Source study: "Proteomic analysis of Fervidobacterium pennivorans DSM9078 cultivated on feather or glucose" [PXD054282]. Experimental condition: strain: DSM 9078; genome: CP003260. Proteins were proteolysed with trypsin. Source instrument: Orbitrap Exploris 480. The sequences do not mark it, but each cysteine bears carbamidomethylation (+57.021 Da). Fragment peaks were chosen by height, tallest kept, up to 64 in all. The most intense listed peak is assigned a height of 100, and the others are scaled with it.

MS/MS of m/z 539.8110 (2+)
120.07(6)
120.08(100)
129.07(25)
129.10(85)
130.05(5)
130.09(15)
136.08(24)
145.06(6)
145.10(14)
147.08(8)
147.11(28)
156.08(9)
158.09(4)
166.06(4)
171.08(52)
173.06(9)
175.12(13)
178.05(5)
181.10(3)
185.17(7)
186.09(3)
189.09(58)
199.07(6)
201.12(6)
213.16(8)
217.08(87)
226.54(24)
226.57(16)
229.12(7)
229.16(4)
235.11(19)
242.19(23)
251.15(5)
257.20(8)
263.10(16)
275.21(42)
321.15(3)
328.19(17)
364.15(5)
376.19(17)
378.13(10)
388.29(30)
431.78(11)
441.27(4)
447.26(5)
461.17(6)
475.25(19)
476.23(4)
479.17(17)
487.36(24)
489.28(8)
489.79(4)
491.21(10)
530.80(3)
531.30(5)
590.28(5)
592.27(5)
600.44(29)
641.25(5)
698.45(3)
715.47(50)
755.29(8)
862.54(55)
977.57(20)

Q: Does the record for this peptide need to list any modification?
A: No.

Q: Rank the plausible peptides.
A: TDFDIVIKK (prob. 0.99)

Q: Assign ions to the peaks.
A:
120.08 F immonium
217.08 b2
129.10 y1-H2O
189.09 a2
862.54 y7
715.47 y6
275.21 y2
388.29 y3
600.44 y5
147.11 y1
487.36 y4
242.19 internal IK
977.57 y8
235.11 internal DF-CO
475.25 internal FDIV
376.19 internal FDI
328.19 internal DIV
479.17 b4
263.10 internal DF
130.09 y1-NH3
431.78 y7(2+)
491.21 internal DFDI
378.13 internal DFD
213.16 internal IV
257.20 y2-H2O
185.17 internal IV-CO
229.12 internal DI
201.12 internal DI-CO
199.07 b2-H2O
461.17 b4-H2O
364.15 b3
531.30 parent-NH3(2+)
592.27 b5
441.27 internal DIVI
530.80 parent-H2O(2+)

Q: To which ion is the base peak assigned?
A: m/z 120.08 is identified as F immonium, representing the immonium ion of phenylalanine.

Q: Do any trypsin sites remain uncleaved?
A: Yes: after K8 (1 in all).

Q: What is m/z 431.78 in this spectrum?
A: Identity of m/z 431.78: y7(2+) - the last 7 residues (FDIVIKK), charge 2+.